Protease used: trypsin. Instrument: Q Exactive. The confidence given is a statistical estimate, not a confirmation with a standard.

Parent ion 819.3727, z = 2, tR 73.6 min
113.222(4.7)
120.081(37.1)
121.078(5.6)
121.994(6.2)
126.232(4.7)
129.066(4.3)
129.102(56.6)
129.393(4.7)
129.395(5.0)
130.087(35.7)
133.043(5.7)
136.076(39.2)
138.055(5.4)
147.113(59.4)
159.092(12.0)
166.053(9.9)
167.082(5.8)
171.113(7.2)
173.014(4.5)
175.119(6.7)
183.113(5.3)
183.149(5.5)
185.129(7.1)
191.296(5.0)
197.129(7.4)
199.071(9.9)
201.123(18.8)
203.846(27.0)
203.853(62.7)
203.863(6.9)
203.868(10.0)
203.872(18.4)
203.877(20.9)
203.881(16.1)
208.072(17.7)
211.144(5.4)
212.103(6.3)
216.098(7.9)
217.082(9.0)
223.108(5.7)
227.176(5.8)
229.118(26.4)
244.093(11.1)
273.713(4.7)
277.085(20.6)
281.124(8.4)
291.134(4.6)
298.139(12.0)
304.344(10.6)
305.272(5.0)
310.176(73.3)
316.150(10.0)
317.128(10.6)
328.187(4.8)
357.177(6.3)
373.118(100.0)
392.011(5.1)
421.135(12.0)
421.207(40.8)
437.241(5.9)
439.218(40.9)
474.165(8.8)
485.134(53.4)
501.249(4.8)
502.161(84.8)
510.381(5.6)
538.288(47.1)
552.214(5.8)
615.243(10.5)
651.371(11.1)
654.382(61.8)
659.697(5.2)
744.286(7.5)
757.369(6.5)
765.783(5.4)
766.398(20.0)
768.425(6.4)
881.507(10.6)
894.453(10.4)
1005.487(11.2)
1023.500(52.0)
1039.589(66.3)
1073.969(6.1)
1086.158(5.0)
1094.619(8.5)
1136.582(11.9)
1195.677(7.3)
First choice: [-17.0265]-QNM[+15.9949]ELEQDIVEYK
Assignment confidence: 99%
Next best: none
Modified residues: cyclisation to pyroglutamate on the N-terminus and oxidation on M3 | Intensity explained: 57% | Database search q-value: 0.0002
Fragment assignments: {"y1-H2O": 129.102, "y1-NH3": 130.087, "Imm-Y": 136.076, "y1": 147.113, "int. DI-CO": 201.123, "b2-H2O": 208.072, "int. QD-CO": 216.098, "int. DI": 229.118, "int. QD": 244.093, "int. M[+15.9949]E": 277.085, "y2": 310.176, "int. DIV": 328.187, "int. QDI": 357.177, "b3": 373.118, "y3-H2O": 421.207, "y3": 439.218, "a4": 474.165, "b4-NH3": 485.134, "b4": 502.161, "y4": 538.288, "b5": 615.243, "y5": 651.371, "b6": 744.286, "y6": 766.398, "y7": 894.453, "y8-H2O": 1005.487, "y8": 1023.500, "y9": 1136.582}